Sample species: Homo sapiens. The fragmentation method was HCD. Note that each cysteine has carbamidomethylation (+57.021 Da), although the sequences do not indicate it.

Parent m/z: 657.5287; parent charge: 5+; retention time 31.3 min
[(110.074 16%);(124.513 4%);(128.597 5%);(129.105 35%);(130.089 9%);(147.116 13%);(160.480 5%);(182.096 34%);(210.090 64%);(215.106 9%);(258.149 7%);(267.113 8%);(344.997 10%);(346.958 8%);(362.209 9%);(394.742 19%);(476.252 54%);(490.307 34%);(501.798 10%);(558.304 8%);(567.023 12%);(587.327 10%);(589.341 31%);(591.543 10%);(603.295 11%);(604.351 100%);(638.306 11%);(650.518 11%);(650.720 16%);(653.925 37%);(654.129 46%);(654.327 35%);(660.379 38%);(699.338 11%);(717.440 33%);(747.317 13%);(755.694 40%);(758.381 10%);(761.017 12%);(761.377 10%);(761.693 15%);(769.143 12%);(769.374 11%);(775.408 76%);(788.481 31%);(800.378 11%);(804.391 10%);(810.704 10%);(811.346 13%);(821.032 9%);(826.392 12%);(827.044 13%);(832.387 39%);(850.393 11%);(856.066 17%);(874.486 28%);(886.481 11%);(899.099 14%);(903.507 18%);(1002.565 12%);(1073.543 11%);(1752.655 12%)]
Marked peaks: 775.408 y7, 476.252 y4, 654.129 precursor-NH3^5, 660.379 y6, 653.925 precursor-H2O^5, 654.327 precursor-NH3^5 iso1, 129.105 y1-H2O, 589.341 y5, 874.486 y8, 110.074 imm(H), 899.099 b22+++, 147.116 y1, 800.378 y15++, 758.381 y7-NH3, 761.377 b18+++, 362.209 y3, 130.089 y1-NH3, 258.149 y2-NH3
Proposed peptide: NRSRFWKHEWEKHGTCAAQVDALNSQK, 0.90
Share of listed intensity explained: 38%; Bonds covered: 9 of 26; Protein match: Ribonuclease T2 (RNASET2, O00584); Residues: 106-132; Species: Homo sapiens; Order not fixed by the main ion series: N1-K12, H13-A18, S25-Q26